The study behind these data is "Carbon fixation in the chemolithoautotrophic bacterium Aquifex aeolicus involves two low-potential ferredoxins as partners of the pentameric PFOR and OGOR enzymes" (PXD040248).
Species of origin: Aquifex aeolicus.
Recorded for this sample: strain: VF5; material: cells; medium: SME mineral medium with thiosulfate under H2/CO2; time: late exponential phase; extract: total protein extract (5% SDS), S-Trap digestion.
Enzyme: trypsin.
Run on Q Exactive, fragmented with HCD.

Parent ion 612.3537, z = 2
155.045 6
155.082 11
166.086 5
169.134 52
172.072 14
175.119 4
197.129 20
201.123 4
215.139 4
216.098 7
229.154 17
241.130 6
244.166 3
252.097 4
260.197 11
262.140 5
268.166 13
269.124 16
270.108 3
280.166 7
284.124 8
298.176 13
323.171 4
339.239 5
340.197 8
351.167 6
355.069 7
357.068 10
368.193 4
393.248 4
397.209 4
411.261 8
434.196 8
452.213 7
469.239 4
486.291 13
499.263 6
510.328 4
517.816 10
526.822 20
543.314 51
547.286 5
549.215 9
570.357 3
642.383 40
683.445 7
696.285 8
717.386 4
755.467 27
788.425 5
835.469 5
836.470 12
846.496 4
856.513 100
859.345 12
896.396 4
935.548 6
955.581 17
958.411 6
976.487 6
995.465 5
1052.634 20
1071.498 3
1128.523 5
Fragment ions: 260.197: y2 +LK, 486.291: y4 +PE, 543.314: y5 +G, 642.383: y6 +V, 755.467: y7 +L, 856.513: y8 +T, 955.581: y9 +V, 1052.634: y10 +P, 526.822: y10^2+, 172.072: b2 +GN, 269.124: b3 +P, 368.193: b4 +V, 469.239: b5 +T, 835.469: b9, 517.816: y10-H2O^2+, 155.045: b2-NH3, 252.097: b3-NH3, 351.167: b4-NH3, 452.213: b5-NH3, 241.130: a3, 340.197: a4, 155.082: internal GP, 169.134: internal PV-CO, 197.129: internal PV, 201.123: internal VT, 215.139: internal TL, 280.166: internal PVT-H2O, 284.124: internal GPE, 298.176: internal PVT, 397.209: internal GPEL, 411.261: internal PVTL, 510.328: internal PVTLV
Sequences that fit: {"GNPVTLVGPELK": "99%"}
Modifications: none | Molecular formula: C55H94N14O17 | Theoretical neutral mass: 1222.6921 Da | Precursor error: +0.6 ppm | Explained intensity: 72% | Bonds covered: 9 of 11 | From protein: Thiol peroxidase (tpx, O66780) | Protein positions: 9-20 | Measured neutral mass: 1222.693 Da | Stretches of unproven order: G1-N2, L11-K12